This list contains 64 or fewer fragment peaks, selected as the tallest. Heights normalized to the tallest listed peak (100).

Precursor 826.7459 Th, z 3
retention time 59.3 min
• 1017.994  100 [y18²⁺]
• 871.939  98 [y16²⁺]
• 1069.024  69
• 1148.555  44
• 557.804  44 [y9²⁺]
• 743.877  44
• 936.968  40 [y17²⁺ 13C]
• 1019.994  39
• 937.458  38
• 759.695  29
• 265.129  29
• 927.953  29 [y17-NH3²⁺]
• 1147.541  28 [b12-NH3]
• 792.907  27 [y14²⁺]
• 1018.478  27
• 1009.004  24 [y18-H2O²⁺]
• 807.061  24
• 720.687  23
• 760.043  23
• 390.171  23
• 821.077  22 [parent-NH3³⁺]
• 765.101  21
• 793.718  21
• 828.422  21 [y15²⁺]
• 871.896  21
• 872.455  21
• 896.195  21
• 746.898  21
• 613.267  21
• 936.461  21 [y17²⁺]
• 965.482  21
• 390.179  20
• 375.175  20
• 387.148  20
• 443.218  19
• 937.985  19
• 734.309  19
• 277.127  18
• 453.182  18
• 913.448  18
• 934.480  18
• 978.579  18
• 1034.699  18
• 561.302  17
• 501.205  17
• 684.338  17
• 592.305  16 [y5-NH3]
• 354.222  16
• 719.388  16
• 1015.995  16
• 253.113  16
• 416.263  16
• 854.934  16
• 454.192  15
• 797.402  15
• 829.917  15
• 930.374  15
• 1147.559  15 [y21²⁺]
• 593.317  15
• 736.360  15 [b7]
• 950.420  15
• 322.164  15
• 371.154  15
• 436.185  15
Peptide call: ALTGTYESAVGNAESRYVLTGRY (0.90)
Intensity explained: 32% | Backbone bonds with an ion: 7 of 22 | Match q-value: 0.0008 | Termini: one end was not made by the enzyme | Order not fixed by the main ion series: A1-L2, T3-T5, V10-E14, S15-Y23

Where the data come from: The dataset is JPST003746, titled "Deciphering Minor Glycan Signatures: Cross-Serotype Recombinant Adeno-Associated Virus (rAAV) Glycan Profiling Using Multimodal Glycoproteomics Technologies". Conditions of this sample: organism: adeno-associated virus (recombinant vector); strain: AAV serotype 9; material: purified recombinant AAV vector preparation. Proteins were cut into peptides with Asp-N. The mass spectrometer was timsTOF fleX MALDI-2.